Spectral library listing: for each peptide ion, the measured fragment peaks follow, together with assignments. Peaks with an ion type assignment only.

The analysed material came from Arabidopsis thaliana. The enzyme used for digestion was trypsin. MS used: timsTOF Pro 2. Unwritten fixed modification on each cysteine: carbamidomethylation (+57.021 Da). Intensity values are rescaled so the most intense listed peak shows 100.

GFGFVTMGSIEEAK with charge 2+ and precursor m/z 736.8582
[262.122, 6] b3
[347.191, 6] y3
[409.192, 5] b4
[476.234, 11] y4
[490.240, 5] b5-H2O
[676.345, 5] y6
[722.328, 11] b7-H2O
[733.361, 10] y7
[864.414, 25] y8
[866.402, 4] b9-H2O
[947.442, 4] y9-H2O
[965.459, 100] y9
[1064.525, 76] y10
[1108.504, 5] b11-H2O
[1268.623, 9] y12
Est. probability: 99%

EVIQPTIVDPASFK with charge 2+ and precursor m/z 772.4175
[324.189, 2] b3-H2O
[339.199, 1] IQP internal
[342.198, 6] b3
[470.254, 2] b4
[537.802, 9] y10^2+
[549.303, 2] y5
[567.309, 3] b5
[593.320, 3] y11-NH3^2+
[601.827, 4] y11^2+
[646.315, 2] y6-H2O
[658.358, 3] y12^2+
[664.329, 11] y6
[763.392, 8] y7
[781.439, 1] b7
[876.482, 6] y8
[977.520, 5] y9
[1074.580, 100] y10
[1185.616, 5] y11-NH3
[1202.638, 9] y11
Est. probability: 99%